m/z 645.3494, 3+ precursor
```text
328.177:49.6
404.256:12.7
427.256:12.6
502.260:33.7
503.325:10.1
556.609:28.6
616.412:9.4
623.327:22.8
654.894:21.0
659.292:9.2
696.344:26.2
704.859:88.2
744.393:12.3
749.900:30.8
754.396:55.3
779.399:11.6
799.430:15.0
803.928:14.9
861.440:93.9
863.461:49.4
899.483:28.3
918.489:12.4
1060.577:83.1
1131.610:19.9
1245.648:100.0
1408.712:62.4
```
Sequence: VLDVVYNASNNELVRTK, 0.99
Modified residues: none; Formula: C84H140N24O28; Monoisotopic mass: 1933.0269 Da; Error: -0.3 ppm; Explained intensity: 67%; Bond coverage: 10 of 16; From protein: Small ribosomal subunit protein eS8z (RPS8A, Q93VG5); Position in protein: 79-95; Precursor neutral mass: 1933.026 Da; Residues the ladder does not order: V1-L2, S9-E12, R15-K17
Peak assignments: 404.256 is y3, 427.256 is b4, 503.325 is y4, 616.412 is y5, 623.327 is y11++, 696.344 is y12-NH3++, 704.859 is y12++, 754.396 is y13++, 803.928 is y14++, 861.440 is y15++, 1060.577 is y9, 1131.610 is y10, 1245.648 is y11, 1408.712 is y12

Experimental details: Species of origin: Arabidopsis thaliana. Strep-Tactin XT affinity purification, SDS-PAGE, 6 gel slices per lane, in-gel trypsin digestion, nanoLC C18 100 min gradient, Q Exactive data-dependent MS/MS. Sample conditions: material: rosette leaf, StrepTactin affinity eluate. Enzyme: trypsin. MS used: Q Exactive.